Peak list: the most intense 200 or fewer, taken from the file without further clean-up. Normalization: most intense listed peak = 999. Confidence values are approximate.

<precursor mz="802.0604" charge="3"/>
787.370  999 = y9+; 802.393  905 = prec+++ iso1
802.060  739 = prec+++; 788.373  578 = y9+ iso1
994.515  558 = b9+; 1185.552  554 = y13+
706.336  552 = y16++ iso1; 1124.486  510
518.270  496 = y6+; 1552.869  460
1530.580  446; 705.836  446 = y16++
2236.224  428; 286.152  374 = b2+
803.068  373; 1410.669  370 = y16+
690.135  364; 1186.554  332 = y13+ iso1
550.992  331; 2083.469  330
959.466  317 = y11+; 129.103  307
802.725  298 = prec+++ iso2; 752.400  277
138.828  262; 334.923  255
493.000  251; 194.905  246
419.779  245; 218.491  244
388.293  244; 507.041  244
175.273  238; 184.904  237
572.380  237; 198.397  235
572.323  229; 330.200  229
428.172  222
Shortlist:
- [Acetyl]-SRPPPTGKMPGAPETAPGDGAGASR (90%)
Modified residues: acetylation on the N-terminus; Elemental formula: C100H162N32O35S; Share of listed intensity explained: 50%; Measured neutral mass: 2403.159 Da

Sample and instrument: The specimen is from Homo sapiens. Conditions of this sample: strain: HEK293T; material: cells; extract: in-gel tryptic digest of gel slices. Digest: trypsin. These are HCD spectra acquired on Orbitrap Fusion.